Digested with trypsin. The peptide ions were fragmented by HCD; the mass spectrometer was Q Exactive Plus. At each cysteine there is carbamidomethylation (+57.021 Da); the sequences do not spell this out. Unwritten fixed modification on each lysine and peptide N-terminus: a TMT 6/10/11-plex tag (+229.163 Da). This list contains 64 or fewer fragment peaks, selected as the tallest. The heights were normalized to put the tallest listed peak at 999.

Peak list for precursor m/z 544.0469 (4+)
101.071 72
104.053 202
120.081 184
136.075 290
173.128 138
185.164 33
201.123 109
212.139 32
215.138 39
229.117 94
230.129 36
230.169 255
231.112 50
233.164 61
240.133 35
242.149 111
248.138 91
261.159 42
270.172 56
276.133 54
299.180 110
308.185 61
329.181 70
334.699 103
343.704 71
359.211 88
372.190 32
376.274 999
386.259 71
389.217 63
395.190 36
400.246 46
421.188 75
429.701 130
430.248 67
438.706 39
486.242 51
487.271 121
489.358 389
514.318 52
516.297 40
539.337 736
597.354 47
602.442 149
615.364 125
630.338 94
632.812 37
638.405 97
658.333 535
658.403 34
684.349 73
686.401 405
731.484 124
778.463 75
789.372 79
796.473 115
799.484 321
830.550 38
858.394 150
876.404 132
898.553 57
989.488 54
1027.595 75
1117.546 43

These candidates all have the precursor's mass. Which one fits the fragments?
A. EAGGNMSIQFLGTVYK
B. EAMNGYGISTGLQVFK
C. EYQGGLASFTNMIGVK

EAGGNMSIQFLGTVYK, choice A. How many b and y ions match? 13 for A, 3 for B and 2 for C.

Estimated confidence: 0.99
Peaks accounted for:
101.071,immonium Q
104.053,immonium M
120.081,immonium F
136.075,immonium Y
173.128,internal SI-CO
201.123,internal SI
230.169,tag ion
233.164,internal FL-CO
242.149,internal IQ
248.138,internal QF-CO
261.159,internal FL
270.172,y2++
276.133,internal QF
329.181,internal SIQ
359.211,b1
376.274,y1
389.217,internal IQF
430.248,b2
487.271,b3
539.337,y2
630.338,a5
638.405,y3
658.333,b5
778.463,y5-H2O
789.372,b6
796.473,y5
858.394,b7-H2O
876.404,b7
989.488,b8
1117.546,b9